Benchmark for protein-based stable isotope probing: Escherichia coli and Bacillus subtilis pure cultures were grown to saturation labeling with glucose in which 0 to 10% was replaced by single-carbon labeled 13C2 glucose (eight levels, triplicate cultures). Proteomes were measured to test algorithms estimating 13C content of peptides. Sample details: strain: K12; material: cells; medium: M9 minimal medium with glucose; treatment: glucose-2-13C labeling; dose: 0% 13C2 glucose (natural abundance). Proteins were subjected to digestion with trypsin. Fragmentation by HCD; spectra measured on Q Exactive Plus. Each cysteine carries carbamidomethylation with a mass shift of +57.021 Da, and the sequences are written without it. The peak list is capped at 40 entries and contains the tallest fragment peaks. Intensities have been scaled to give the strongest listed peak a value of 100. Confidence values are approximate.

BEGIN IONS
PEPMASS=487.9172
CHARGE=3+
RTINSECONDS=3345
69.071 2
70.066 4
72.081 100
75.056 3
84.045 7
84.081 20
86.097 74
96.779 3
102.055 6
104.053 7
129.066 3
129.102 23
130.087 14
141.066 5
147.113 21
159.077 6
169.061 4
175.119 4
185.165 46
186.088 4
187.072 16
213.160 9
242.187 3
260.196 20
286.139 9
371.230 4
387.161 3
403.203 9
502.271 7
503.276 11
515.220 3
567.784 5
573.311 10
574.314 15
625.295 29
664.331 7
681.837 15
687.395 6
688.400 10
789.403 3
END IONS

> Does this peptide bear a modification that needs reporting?
None.

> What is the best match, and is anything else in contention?
- VIDRDQAGSMELK: high

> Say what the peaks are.
ion	m/z
Imm-V	72.081
Imm-E-H2O	84.045
Imm-K-NH3	84.081
Imm-L/I	86.097
Imm-E	102.055
Imm-M	104.053
int(AG)	129.066
y1-H2O	129.102
y1-NH3	130.087
y1	147.113
a2	185.165
b2	213.160
y2-H2O	242.187
y2	260.196
y3-H2O	371.230
int(DRD)	387.161
y4-H2O	502.271
int(DRDQ)	515.220
y10 2+	567.784
y11 2+	625.295
y6	664.331
y12 2+	681.837

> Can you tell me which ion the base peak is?
Peak at m/z 72.081, assigned Imm-V: the immonium ion of valine.